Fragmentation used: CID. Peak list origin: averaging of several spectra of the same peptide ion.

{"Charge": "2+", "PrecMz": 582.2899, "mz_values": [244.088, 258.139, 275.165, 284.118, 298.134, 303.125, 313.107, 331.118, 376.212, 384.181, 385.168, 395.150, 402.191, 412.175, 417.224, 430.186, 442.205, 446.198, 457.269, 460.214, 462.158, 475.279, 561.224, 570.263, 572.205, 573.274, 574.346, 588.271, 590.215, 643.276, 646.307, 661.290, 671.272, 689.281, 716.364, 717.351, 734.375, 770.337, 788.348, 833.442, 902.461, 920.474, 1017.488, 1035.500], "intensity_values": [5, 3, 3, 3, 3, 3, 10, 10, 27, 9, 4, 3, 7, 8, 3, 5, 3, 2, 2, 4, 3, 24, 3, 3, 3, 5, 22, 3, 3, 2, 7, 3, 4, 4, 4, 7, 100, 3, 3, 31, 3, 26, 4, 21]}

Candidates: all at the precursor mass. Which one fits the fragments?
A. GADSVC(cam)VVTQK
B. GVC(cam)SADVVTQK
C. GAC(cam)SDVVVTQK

A, that is, GADSVC(cam)VVTQK.

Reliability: firm, 99%
Fragment annotation:
244.088	b3+
258.139	y2-NH3+
275.165	y2+
303.125	a4+
313.107	b4-H2O+
331.118	b4+
376.212	y3+
402.191	a5+
412.175	b5-H2O+
417.224	y7++
430.186	b5+
446.198	internal SVC(cam)V
457.269	y4-H2O+
460.214	internal C(cam)VVT
462.158	internal DSVC(cam)
475.279	y4+
572.205	b6-H2O+
573.274	p-H2O++
574.346	y5+
590.215	b6+
661.290	a7+
671.272	b7-H2O+
689.281	b7+
716.364	y6-H2O+
717.351	y6-NH3+
734.375	y6+
770.337	b8-H2O+
788.348	b8+
833.442	y7+
902.461	y8-H2O+
920.474	y8+
1035.500	y9+